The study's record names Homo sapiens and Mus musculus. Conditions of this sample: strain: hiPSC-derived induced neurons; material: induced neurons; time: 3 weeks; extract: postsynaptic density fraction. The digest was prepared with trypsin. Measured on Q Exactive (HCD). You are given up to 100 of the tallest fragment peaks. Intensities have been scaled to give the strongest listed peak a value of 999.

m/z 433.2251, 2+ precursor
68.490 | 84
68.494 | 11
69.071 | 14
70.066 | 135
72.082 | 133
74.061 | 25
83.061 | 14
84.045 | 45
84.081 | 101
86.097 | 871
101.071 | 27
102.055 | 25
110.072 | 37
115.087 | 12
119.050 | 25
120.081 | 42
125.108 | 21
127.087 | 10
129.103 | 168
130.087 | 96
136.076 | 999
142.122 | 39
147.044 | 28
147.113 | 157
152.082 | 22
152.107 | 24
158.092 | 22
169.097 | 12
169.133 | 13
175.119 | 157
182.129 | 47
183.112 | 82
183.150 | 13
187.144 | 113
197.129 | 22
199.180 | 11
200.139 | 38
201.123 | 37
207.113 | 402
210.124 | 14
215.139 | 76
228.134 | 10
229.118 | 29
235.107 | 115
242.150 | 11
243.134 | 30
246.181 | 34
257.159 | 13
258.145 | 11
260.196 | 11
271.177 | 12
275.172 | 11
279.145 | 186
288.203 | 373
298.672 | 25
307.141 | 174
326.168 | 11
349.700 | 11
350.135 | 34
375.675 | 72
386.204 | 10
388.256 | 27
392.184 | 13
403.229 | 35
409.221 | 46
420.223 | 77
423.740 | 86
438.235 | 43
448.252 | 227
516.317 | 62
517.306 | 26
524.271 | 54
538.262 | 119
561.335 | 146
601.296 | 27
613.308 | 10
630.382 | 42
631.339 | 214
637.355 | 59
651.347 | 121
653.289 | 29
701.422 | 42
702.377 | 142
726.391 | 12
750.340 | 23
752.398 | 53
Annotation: 86.097 imm L/I | 136.076 imm Y | 158.092 y_1-NH3+ | 175.119 y_1+ | 201.123 DI-CO internal | 207.113 a_2+ | 229.118 DI internal | 235.107 b_2+ | 271.177 y_2-NH3+ | 288.203 y_2+ | 350.135 b_3+ | 386.204 y_3-NH3+ | 403.229 y_3+ | 516.317 y_4+ | 631.339 y_5+ | 702.377 y_6+
Rank 1: YADIDIR (0.99)
Mass error: +1.7 ppm; Backbone bonds with an ion: 6 of 6; Observed mass: 864.436 Da